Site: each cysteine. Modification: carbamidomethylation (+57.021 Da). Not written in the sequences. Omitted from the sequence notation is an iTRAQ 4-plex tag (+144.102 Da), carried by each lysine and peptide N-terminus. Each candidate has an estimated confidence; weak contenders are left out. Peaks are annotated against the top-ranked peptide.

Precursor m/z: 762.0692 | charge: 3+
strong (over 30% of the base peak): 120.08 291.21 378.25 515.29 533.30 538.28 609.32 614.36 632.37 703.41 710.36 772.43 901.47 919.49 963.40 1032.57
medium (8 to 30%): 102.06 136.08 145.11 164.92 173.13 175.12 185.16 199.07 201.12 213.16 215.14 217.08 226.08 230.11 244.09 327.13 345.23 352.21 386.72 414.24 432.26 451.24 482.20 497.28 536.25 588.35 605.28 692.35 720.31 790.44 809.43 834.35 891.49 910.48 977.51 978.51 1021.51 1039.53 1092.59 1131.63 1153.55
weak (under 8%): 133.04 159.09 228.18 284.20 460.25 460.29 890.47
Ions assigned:
  291.21 y1 +K
  378.25 y2 +S
  538.28 y3 +C
  609.32 y4 +A
  710.36 y5 +T
  809.43 y6 +V
  910.48 y7 +T
  1039.53 y8 +E
  1153.55 y9 +N
  345.23 b2 +SL
  432.26 b3 +S
  533.30 b4 +T
  632.37 b5 +V
  703.41 b6 +A
  790.44 b7 +S
  919.49 b8 +E
  1032.57 b9 +L
  1131.63 b10 +V
  692.35 y5-H2O
  1021.51 y8-H2O
  414.24 b3-H2O
  515.29 b4-H2O
  614.36 b5-H2O
  772.43 b7-H2O
  901.47 b8-H2O
  891.49 a8
  173.13 internal-LS-CO
  185.16 internal-LV-CO
  199.07 internal-SE-H2O
  201.12 internal-LS
  213.16 internal-LV
  217.08 internal-SE
  226.08 internal-NE-H2O
  244.09 internal-NE
  102.06 imm(E)
  133.04 imm(C(cam))
  145.11 cleaved tag
Best candidate: SLSTVASELVNETVTACSK, probability 0.99
Precursor mass error: -0.6 ppm | Bond coverage: 17 of 18 | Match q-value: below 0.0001 | Protein: A-kinase anchor protein 3 (Akap3, O88987) | Protein positions: 171-189 | Species: Mus musculus | Order taken from the database: S1-L2

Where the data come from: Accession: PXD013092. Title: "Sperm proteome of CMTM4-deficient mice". organism=Mus musculus. Sample details: material: sperm; itraq mix: Cmtm4 knockout and wild type. Protease: trypsin. Measured on Q Exactive.